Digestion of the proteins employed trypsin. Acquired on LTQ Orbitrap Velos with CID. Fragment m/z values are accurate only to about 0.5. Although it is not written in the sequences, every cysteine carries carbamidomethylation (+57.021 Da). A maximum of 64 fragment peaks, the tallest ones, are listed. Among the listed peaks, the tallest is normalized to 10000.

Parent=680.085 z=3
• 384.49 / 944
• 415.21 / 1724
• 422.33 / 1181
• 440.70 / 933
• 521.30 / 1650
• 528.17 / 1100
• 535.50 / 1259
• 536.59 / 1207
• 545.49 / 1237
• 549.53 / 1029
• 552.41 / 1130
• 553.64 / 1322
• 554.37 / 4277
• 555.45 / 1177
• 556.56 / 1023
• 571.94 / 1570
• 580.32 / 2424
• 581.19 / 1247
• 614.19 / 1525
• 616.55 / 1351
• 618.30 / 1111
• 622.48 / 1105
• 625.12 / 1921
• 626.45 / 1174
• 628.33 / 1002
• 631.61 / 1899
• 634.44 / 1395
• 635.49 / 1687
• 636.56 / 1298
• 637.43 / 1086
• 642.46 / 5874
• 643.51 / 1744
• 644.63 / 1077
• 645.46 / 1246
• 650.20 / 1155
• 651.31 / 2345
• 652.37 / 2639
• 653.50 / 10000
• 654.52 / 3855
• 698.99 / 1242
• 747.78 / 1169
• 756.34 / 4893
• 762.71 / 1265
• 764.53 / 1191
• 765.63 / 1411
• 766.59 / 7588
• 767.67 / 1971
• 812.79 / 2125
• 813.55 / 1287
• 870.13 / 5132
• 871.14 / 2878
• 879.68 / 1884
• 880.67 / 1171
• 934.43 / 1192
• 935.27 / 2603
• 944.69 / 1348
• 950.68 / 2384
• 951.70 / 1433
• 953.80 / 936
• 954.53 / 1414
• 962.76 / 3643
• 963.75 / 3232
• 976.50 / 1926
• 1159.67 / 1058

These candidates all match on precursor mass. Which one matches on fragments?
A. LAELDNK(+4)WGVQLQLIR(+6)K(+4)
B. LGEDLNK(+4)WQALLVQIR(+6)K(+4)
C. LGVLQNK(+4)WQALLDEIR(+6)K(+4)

Candidate B: LGEDLNK(+4)WQALLVQIR(+6)K(+4).

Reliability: 0.99
Peaks accounted for: {"b4+": 415.21, "y4+": 554.37, "y4+ M+1": 555.45, "b10++": 580.32, "y5-H2O+": 635.49, "b6+ or y16+++": 642.46, "y5+": 653.50, "y5+ M+1": 654.52, "y11++": 698.99, "y12++": 756.34, "y6+": 766.59, "y6+ M+1": 767.67, "y13++": 812.79, "y14++": 870.13, "y7+": 879.68, "y7+ M+1": 880.67, "b16++": 944.69, "y8+": 950.68, "y8+ M+1": 951.70, "b10+": 1159.67}